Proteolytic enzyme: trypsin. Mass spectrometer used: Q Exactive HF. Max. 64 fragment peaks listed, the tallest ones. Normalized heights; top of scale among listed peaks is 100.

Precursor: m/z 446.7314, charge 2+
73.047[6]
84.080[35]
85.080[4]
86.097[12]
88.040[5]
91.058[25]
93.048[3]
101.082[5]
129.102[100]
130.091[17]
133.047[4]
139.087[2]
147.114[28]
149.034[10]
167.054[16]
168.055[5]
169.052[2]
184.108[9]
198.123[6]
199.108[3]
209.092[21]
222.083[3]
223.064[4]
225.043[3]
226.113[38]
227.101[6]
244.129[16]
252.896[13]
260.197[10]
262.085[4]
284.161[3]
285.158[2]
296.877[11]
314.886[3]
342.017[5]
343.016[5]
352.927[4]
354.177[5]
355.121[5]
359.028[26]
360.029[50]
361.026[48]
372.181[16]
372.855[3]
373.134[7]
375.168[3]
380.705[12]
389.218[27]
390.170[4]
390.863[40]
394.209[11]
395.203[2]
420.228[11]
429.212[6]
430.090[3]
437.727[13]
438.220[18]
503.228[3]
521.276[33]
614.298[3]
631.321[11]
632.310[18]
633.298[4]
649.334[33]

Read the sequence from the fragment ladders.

With a charge of 2+, the precursor at m/z 446.7314 amounts to 891.448 Da as a neutral molecule.

From a start of water plus a proton (19.018), the y ions read from the C-terminal end:
y1 147.114: +128.096 = K
y2 260.197: +113.083 = L/I
y3 420.228: +160.031 = C(+57.02)
y4 521.276: +101.048 = T
y5 649.334: +128.058 = Q
From the final y ion to the full peptide (MH+): 243.12 = a gap that could be D + K, or R + S

From these steps alone: (243.12 Da)QTC[Carbamidomethyl]LK. Leu and Ile weigh the same, so both are written L.

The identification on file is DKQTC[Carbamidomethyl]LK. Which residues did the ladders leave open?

243.12: DK, 243.122 by calculation
The whole peptide comes to 891.448 Da, against 891.448 measured.

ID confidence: 0.99
Peak annotations: {"84.080": "immonium K-NH3", "86.097": "immonium L/I", "88.040": "a1", "129.102": "y1-H2O", "147.114": "y1", "227.101": "b2-NH3", "244.129": "b2", "260.197": "y2", "354.177": "b3-H2O", "375.168": "internal-TC[Carbamidomethyl]L", "380.705": "y6-NH3²⁺", "389.218": "y6²⁺", "420.228": "y3", "437.727": "p-H2O²⁺", "438.220": "p-NH3²⁺", "503.228": "internal-QTC[Carbamidomethyl]L", "521.276": "y4", "631.321": "y5-H2O", "632.310": "y5-NH3", "649.334": "y5"}